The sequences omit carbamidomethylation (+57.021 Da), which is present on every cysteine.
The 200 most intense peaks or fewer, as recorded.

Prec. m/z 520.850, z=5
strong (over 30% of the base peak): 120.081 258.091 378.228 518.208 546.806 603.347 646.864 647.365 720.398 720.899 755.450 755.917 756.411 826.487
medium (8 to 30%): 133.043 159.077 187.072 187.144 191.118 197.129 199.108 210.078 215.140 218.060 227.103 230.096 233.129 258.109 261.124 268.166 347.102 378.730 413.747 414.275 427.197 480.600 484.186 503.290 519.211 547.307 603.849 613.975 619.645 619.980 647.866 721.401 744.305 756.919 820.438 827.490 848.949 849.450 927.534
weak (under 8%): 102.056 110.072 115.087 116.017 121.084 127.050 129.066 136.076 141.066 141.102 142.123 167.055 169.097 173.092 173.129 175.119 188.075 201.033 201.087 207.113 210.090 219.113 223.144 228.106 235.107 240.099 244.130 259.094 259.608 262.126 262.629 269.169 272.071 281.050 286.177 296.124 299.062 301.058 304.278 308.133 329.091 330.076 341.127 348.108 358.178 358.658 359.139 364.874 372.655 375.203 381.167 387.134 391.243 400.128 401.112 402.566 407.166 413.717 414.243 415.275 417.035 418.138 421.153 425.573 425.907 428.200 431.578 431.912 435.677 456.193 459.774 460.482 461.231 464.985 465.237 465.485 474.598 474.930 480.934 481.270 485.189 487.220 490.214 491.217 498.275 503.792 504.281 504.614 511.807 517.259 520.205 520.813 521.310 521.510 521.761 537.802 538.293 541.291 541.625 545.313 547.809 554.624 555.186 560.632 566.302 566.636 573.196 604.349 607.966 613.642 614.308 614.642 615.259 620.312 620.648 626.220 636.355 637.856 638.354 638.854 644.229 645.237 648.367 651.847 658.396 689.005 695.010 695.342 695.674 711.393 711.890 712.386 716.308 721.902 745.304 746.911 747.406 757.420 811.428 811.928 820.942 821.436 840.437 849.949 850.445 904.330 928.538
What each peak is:
- 175.119: y1 +R
- 391.243: y6^2
- 459.774: y7^2 +H
- 503.290: y8^2 +S
- 546.806: y9^2 +S
- 364.874: y9^3
- 603.347: y10^2 +L
- 402.566: y10^3
- 646.864: y11^2 +S
- 431.578: y11^3
- 720.398: y12^2 +F
- 480.600: y12^3
- 755.917: y13^2 +A
- 504.281: y13^3
- 820.438: y14^2 +E
- 848.949: y15^2 +G
- 566.302: y15^3
- 619.645: y16^3 +C
- 695.010: y18^3 +PE
- 261.124: b2 +PY
- 358.178: b3 +P
- 518.208: b4 +C
- 615.259: b5 +P
- 744.305: b6 +E
- 904.330: b7 +C
- 537.802: y9-18^2
- 637.856: y11-18^2
- 638.354: y11-17^2
- 711.393: y12-18^2
- 711.890: y12-17^2
- 746.911: y13-18^2
- 747.406: y13-17^2
- 811.428: y14-18^2
- 840.437: y15-17^2
- 233.129: a2
- 490.214: a4
- 716.308: a6
- 159.077: internal GE-28
- 173.092: internal EA-28
- 187.072: internal GE
- 191.118: internal AF-28
- 199.108: internal PE-28
- 201.087: internal EA
- 207.113: internal FS-28
- 218.060: internal CG
- 219.113: internal AF
- 227.103: internal PE
- 230.096: internal PC-28
- 235.107: internal FS
- 240.099: internal GEA-18
- 258.091: internal PC
- 258.109: internal GEA
- 329.091: internal ECG-18
- 347.102: internal ECG
- 387.134: internal CPE
- 418.138: internal CGEA
- 421.153: internal YPC
- 484.186: internal PCPE
- 573.196: internal PECGE
- 102.056: Imm-E
- 110.072: Imm-H
- 120.081: Imm-F
- 133.043: Imm-C(cam)
- 136.076: Imm-Y
- 121.084: Imm-F iso1
- 188.075: internal GE iso1
- 228.106: internal PE iso1
- 259.094: internal PC iso1
- 262.126: b2 iso1
- 348.108: internal ECG iso1
- 431.912: y11^3 iso1
- 480.934: y12^3 iso1
- 481.270: y12^3 iso2
- 485.189: internal PCPE iso1
- 491.217: a4 iso1
- 503.792: y8^2 iso1
- 504.614: y13^3 iso1
- 519.211: b4 iso1
- 547.307: y9^2 iso1
- 547.809: y9^2 iso2
- 603.849: y10^2 iso1
- 604.349: y10^2 iso2
- 619.980: y16^3 iso1
- 620.312: y16^3 iso2
- 620.648: y16^3 iso3
- 638.854: y11-17^2 iso1
- 647.365: y11^2 iso1
- 647.866: y11^2 iso2
- 648.367: y11^2 iso3
- 712.386: y12-17^2 iso1
- 720.899: y12^2 iso1
- 721.401: y12^2 iso2
- 721.902: y12^2 iso3
- 745.304: b6 iso1
- 811.928: y14-18^2 iso1
- 820.942: y14^2 iso1
- 849.450: y15^2 iso1
- 849.949: y15^2 iso2
- 850.445: y15^2 iso3
Sequence: PYPCPECGEAFSLSSHLLSHRR
Confidence: 0.99
Mods: only the fixed ones
Bonds covered: 16 of 21
Apparently also in the isolation window: ITAPLMPLGK [z=2] - b2 215.140, b3 286.177, y4 414.275, y5 545.313, y6 658.396, y7 755.450, y8 826.487, y9 927.534

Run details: The sample under study is from Homo sapiens. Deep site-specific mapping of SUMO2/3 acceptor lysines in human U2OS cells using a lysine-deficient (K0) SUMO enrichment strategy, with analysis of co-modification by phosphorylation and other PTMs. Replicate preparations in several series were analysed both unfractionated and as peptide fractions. Experimental condition: strain: U2OS; material: cells; method: Q Exactive HF; fraction: F6. The proteins had been digested by trypsin. Fragmentation: HCD.